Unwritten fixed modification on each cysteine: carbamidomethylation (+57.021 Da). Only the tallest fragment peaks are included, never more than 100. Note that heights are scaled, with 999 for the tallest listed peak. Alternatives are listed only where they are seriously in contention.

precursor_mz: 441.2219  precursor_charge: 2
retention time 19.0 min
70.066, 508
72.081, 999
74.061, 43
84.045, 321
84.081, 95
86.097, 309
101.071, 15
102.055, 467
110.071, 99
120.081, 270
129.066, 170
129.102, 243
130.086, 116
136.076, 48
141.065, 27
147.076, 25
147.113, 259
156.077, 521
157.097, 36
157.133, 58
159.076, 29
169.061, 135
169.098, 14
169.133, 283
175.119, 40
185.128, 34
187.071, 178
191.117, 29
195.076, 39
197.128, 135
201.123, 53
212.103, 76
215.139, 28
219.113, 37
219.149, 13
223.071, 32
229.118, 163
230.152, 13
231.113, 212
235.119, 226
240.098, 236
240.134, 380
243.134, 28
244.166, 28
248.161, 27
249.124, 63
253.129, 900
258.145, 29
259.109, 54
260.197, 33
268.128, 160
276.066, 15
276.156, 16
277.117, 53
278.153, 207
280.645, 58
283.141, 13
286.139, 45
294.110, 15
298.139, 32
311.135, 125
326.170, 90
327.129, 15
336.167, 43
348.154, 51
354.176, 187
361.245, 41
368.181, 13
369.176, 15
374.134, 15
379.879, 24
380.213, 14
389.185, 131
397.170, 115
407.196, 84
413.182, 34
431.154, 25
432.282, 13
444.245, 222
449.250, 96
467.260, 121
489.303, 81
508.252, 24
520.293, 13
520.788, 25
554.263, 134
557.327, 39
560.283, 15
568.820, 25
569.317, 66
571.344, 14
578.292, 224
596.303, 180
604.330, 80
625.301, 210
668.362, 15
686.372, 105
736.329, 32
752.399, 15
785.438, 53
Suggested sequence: EGVELTPH
Estimated confidence: 0.99
Modifications: none; Theoretical neutral mass: 880.4290 Da; Error: +0.2 ppm; Explained intensity: 57%; Cleavages seen: 7 of 7; Protein: Large ribosomal subunit protein uL4 C-terminal domain-containing protein (NEZAVI_LOCUS934, A0A9P0E3P1); Protein positions: 360-367; Protein's organism: Nezara viridula; Neutral mass: 880.429 Da; Cleavage: one end was not made by the enzyme; Stretches of unproven order: none
Ion assignments:
- 70.066: immonium P
- 72.081: immonium V
- 74.061: immonium T
- 84.045: immonium E-H2O
- 86.097: immonium L/I
- 102.055: a1
- 110.071: immonium H
- 129.102: GV-CO internal
- 156.077: y1
- 157.097: GV internal
- 159.076: a2
- 169.061: b2-H2O
- 187.071: b2
- 197.128: LT-H2O internal
- 201.123: VE-CO internal
- 215.139: LT internal
- 229.118: VE internal
- 235.119: y2-H2O
- 243.134: EL internal
- 253.129: y2
- 258.145: a3
- 268.128: b3-H2O
- 286.139: b3
- 336.167: y3-H2O
- 354.176: y3
- 397.170: b4-H2O
- 449.250: y4-H2O
- 467.260: y4
- 578.292: y5-H2O
- 596.303: y5
- 752.399: y7

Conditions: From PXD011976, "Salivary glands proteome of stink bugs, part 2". Source species: Nezara viridula. Sample conditions: material: salivary glands; sex and stage: mature female; extract: soluble protein extract, trypsin digest. The protease here was trypsin. The instrument used was Q Exactive Plus.